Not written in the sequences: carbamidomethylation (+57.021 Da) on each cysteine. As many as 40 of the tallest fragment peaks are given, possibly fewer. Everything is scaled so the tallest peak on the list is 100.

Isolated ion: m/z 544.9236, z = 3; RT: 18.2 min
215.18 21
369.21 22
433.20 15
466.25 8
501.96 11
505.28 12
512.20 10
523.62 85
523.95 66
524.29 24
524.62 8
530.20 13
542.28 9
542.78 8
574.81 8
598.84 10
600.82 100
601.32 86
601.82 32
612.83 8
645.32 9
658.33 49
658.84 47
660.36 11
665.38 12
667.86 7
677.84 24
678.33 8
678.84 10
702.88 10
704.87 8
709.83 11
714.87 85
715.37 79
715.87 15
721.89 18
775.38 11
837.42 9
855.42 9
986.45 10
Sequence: GM[+15.9949]LDPAEKDEKGMPV
Est. probability: 99%
PTMs: oxidation on M2; Formula: C68H113N17O25S2; Intensity explained: 42%; Cleavages seen: 8 of 14; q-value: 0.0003; Protein's organism: Homo sapiens; Cleavage: one end was not made by the enzyme; Stretches of unproven order: G1-M2, E7-K8, E10-M13, P14-V15
Fragment matches:
215.18 21 y2
369.21 22 ?
433.20 15 b4
466.25 8 ?
501.96 11 ?
505.28 12 ?
512.20 10 b5-H2O
523.62 85 ?
523.95 66 ?
524.29 24 ?
524.62 8 ?
530.20 13 b5
542.28 9 ?
542.78 8 b10-H2O^2
574.81 8 ?
598.84 10 ?
600.82 100 y11^2
601.32 86 b6
601.82 32 ?
612.83 8 ?
645.32 9 ?
658.33 49 y12^2
658.84 47 ?
660.36 11 y6
665.38 12 ?
667.86 7 ?
677.84 24 ?
678.33 8 ?
678.84 10 ?
702.88 10 ?
704.87 8 ?
709.83 11 b13^2
714.87 85 y13^2
715.37 79 ?
715.87 15 ?
721.89 18 ?
775.38 11 y7
837.42 9 ?
855.42 9 ?
986.45 10 ?

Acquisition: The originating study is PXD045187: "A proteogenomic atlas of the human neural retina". The biological source of the sample is Homo sapiens. Conditions of this sample: material: neural retina; clinical group: healthy (no visual impairment). Protein digestion was performed with chymotrypsin. Acquisition was done on timsTOF Pro 2. Low-resolution MS/MS; allow 0.5 m/z on fragment masses.